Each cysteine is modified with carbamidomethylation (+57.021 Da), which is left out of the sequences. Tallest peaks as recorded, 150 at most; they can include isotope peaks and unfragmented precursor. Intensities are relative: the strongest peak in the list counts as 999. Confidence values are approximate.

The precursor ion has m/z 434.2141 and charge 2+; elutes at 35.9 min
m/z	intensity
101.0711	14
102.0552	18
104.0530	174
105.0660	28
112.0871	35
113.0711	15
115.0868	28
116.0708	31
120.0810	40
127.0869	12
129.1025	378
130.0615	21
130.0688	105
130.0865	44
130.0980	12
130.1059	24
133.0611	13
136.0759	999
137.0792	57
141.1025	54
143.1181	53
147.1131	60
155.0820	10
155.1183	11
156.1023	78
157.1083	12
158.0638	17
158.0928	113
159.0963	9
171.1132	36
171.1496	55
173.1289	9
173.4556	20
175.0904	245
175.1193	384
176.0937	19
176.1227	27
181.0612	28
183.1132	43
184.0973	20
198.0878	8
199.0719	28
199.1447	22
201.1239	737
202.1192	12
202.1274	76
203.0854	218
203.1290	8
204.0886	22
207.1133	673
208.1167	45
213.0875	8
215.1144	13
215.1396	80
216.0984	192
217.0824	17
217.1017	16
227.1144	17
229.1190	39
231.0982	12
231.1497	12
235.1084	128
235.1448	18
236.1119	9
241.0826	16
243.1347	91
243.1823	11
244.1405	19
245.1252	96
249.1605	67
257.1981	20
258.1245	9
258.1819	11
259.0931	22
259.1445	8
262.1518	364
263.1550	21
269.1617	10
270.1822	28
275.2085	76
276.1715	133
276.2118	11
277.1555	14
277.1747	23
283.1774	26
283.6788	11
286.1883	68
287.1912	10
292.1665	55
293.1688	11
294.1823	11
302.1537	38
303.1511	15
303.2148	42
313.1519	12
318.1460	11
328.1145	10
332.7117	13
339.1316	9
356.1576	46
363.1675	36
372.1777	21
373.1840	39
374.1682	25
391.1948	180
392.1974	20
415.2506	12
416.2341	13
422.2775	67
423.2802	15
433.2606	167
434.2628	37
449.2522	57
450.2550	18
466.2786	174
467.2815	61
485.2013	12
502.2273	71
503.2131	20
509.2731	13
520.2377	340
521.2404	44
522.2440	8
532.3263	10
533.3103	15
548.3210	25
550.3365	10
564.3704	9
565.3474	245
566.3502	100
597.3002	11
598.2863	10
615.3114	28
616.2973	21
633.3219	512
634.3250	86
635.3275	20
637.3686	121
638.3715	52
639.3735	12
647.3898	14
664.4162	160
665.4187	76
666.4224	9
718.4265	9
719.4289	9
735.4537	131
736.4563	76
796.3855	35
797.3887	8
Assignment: AYLEESR (very high, 99%)
Calculated mass: 866.4134 Da
Explained intensity: 46%
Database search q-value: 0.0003
Protein match: Cell division protein FtsA (ftsA, D5RBA7)
Location: 377-383
Protein's organism: Fusobacterium nucleatum
Residues whose order the peaks leave open: none
Fragment assignments:
m/z 102.0552: imm(E)
m/z 112.0871: imm(R-NH3)
m/z 136.0759: imm(Y)
m/z 137.0792: imm(Y) isotope
m/z 157.1083: y1-H2O
m/z 158.0928: y1-NH3
m/z 159.0963: y1-NH3 isotope
m/z 175.1193: y1
m/z 176.1227: y1 isotope
m/z 199.0719: ES-H2O internal
m/z 207.1133: a2
m/z 208.1167: a2 isotope
m/z 215.1396: LE-CO internal
m/z 217.0824: ES internal
m/z 231.0982: EE-CO internal
m/z 235.1084: b2
m/z 236.1119: b2 isotope
m/z 241.0826: EE-H2O internal
m/z 243.1347: LE internal
m/z 244.1405: y2-H2O
m/z 245.1252: y2-NH3
m/z 249.1605: YL-CO internal
m/z 259.0931: EE internal
m/z 262.1518: y2
m/z 263.1550: y2 isotope
m/z 277.1555: YL internal
m/z 372.1777: LEE internal
m/z 373.1840: y3-H2O
m/z 374.1682: y3-NH3
m/z 391.1948: y3
m/z 392.1974: y3 isotope
m/z 502.2273: y4-H2O
m/z 503.2131: y4-NH3
m/z 520.2377: y4
m/z 521.2404: y4 isotope
m/z 522.2440: y4 2nd isotope
m/z 615.3114: y5-H2O
m/z 616.2973: y5-NH3
m/z 633.3219: y5
m/z 634.3250: y5 isotope
m/z 635.3275: y5 2nd isotope
m/z 796.3855: y6
m/z 797.3887: y6 isotope
Probable co-eluting peptide: MAVVYKR [z=2] - b2 203.0854, b3 302.1537, y2 303.2148, y3 466.2786, y4 565.3474, y5 664.4162, y6 735.4537

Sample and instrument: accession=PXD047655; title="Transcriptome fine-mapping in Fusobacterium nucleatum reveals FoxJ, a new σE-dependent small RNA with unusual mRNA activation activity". Species: Fusobacterium nucleatum subsp. nucleatum ATCC 23726. Gel band excision with in-gel trypsin digestion, or reduction/alkylation, acetone precipitation, Lys-C/trypsin digestion of total protein; nanoLC-MS/MS on Orbitrap Fusion ETD with EASY-nLC 1000; MaxQuant label-free quantification. Conditions of this sample: strain: ATCC 23726; material: cells; genome: NZ_CP028109.1. Proteins were proteolysed with trypsin. These are HCD spectra acquired on Orbitrap Fusion.